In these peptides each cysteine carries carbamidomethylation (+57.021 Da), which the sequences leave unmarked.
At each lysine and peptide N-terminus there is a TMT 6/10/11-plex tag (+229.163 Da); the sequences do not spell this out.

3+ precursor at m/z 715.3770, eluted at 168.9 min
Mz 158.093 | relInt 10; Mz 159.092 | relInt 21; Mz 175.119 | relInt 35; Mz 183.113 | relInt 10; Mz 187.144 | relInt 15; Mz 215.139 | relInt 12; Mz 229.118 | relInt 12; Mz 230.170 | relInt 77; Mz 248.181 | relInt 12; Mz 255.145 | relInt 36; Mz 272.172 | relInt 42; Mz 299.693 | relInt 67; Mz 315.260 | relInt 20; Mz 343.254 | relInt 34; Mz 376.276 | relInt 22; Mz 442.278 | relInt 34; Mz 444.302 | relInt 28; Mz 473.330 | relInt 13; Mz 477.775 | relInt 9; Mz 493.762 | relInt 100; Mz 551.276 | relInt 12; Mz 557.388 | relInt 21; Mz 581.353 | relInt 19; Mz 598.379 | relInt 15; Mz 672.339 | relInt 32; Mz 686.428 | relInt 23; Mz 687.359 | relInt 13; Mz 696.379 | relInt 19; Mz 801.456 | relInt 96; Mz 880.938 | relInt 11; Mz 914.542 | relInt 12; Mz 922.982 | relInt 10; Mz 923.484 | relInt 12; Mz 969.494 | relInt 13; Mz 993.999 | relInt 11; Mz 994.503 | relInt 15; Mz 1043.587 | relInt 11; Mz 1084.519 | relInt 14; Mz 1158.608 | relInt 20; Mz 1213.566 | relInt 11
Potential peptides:
#1 LTLEDLEDSWDRGIPR (prob. 0.99)
Modified residues: only the fixed ones
Mass error: -1.0 ppm
Intensity explained: 86%
Bond coverage: 12 of 15
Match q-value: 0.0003
From protein: Pre-mRNA-processing-splicing factor 8 (PRPF8, Q6P2Q9)
Observed mass: 2143.109 Da
Order taken from the database: S9-D11, G13-I14
Annotation: y(1)-NH3 158.093; imm W 159.092; y(1) 175.119; int TL-CO 187.144; int TL 215.139; int DL 229.118; tag ion 230.170; y(2)-NH3 255.145; y(2) 272.172; y(5)++ 299.693; a(1) 315.260; b(1) 343.254; y(4) 442.278; b(2) 444.302; y(8)++ 493.762; y(9)++ 551.276; b(3) 557.388; y(5)-NH3 581.353; y(5) 598.379; y(11)++ 672.339; b(4) 686.428; y(6)-NH3 696.379; b(5) 801.456; b(6) 914.542; y(8)-NH3 969.494; b(7) 1043.587; y(9)-NH3 1084.519; b(8) 1158.608; y(10)-NH3 1213.566

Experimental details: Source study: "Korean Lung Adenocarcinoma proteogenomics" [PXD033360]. Species of origin: Homo sapiens. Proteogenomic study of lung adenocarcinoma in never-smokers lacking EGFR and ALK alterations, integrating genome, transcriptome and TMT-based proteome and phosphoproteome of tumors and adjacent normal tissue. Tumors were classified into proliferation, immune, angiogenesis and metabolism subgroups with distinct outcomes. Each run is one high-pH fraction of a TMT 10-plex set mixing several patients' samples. For digestion, trypsin was used. Mass spectrometer: Q Exactive. Fragmentation method: HCD.